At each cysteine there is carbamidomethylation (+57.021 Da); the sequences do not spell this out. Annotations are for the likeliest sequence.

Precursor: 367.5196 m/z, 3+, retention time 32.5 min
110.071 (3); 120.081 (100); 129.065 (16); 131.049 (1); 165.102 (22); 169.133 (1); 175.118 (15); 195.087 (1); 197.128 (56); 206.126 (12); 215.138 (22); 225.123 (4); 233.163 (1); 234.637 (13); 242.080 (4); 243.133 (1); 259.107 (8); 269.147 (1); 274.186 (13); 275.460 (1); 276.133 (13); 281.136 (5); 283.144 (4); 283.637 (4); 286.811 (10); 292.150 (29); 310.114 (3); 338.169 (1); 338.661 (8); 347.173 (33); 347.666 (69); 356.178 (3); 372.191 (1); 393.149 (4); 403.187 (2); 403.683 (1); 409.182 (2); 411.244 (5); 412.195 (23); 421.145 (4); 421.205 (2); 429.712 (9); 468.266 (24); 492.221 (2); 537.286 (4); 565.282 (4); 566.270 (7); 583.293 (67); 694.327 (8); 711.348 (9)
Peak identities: y1 +R 175.118, y2 +V 274.186, y3 +H 411.244, y3²⁺ 206.126, y4 +G 468.266, y4²⁺ 234.637, y5 +N[Deamidated] 583.293, y5²⁺ 292.150, y6 +Q 711.348, y6²⁺ 356.178, y7²⁺ +F 429.712, y7³⁺ 286.811, b2 +EI 243.133, y5-NH3 566.270, y5-NH3²⁺ 283.637, y6-NH3 694.327, y6-NH3²⁺ 347.666, b2-H2O 225.123, b3-H2O 372.191, a2 215.138, int. GH 195.087, int. FQ 276.133, int. N[Deamidated]GH 310.114, int. N[Deamidated]GHV 409.182, immonium H 110.071, immonium F 120.081
Sequences that fit:
* EIFQN[Deamidated]GHVR: almost certain
Molecular formula: C48H73N15O15; Theoretical neutral mass: 1099.5411 Da; Error: -3.7 ppm; Intensity explained: 68%; From protein: Tryptophan 2,3-dioxygenase (TDO2, P48775); Location: 95-103; Taxon: Homo sapiens; Order taken from the database: E1-I2

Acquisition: Sample source (organism): Homo sapiens. Proteins were proteolysed with trypsin. The method of fragmentation was HCD.